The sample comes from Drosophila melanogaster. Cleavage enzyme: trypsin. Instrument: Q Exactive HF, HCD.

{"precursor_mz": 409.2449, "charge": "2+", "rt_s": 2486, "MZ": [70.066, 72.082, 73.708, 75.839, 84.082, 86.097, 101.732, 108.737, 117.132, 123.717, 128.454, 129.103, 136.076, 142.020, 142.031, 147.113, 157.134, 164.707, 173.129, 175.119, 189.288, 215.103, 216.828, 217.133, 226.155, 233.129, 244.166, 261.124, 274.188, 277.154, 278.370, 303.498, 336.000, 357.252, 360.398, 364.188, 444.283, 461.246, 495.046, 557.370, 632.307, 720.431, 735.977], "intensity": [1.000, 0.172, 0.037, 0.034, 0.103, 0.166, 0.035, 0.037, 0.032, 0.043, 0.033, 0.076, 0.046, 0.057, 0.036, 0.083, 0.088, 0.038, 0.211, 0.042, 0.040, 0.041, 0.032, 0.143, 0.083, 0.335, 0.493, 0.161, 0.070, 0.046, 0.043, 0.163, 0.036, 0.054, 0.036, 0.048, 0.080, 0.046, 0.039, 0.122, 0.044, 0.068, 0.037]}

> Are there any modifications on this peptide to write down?
No, none to report.

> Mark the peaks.
147.113 → y1
244.166 → y2
357.252 → y3
444.283 → y4
557.370 → y5
720.431 → y6
261.124 → b2
461.246 → b4
129.103 → y1-H2O
226.155 → y2-H2O
233.129 → a2
277.154 → int(YI)
364.188 → int(YIS)
70.066 → P immonium
84.082 → K-NH3 immonium
86.097 → L/I immonium
136.076 → Y immonium

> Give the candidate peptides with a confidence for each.
PYISLPK
Confidence: 0.90
Could also be: none close